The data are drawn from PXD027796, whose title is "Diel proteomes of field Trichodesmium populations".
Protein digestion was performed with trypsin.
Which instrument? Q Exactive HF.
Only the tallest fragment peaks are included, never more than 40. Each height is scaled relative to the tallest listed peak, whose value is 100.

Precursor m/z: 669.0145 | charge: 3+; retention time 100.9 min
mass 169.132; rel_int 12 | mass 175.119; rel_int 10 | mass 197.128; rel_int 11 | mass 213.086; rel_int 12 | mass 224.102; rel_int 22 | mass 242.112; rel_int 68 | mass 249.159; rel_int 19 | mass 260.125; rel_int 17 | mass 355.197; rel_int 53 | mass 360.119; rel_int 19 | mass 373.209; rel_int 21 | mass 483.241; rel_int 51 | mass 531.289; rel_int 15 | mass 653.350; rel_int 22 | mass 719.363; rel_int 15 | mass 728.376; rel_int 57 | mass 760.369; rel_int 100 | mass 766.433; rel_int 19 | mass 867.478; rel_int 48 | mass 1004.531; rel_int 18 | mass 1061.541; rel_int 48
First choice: ASTIIPDM[+15.9949]VGHTIAVHNGR [confident]
Modified residues: oxidation on M8
Elemental formula: C85H141N27O27S
Matched intensity: 88%
Bonds covered: 10 of 18
Order taken from the database: A1-T3, P6-V9, A14-V15, H16-G18
Labelled peaks:
mass 169.132; rel_int 12; id ? | mass 175.119; rel_int 10; id y1 | mass 197.128; rel_int 11; id ? | mass 213.086; rel_int 12; id int PD | mass 224.102; rel_int 22; id ? | mass 242.112; rel_int 68; id b3-H2O | mass 249.159; rel_int 19; id ? | mass 260.125; rel_int 17; id b3 | mass 355.197; rel_int 53; id b4-H2O | mass 360.119; rel_int 19; id int PDM[+15.9949] | mass 373.209; rel_int 21; id b4 | mass 483.241; rel_int 51; id y4 | mass 531.289; rel_int 15; id y10++ | mass 653.350; rel_int 22; id y6 | mass 719.363; rel_int 15; id ? | mass 728.376; rel_int 57; id y14-CH4SO++ | mass 760.369; rel_int 100; id y14++ | mass 766.433; rel_int 19; id y7 | mass 867.478; rel_int 48; id y8 | mass 1004.531; rel_int 18; id y9 | mass 1061.541; rel_int 48; id y10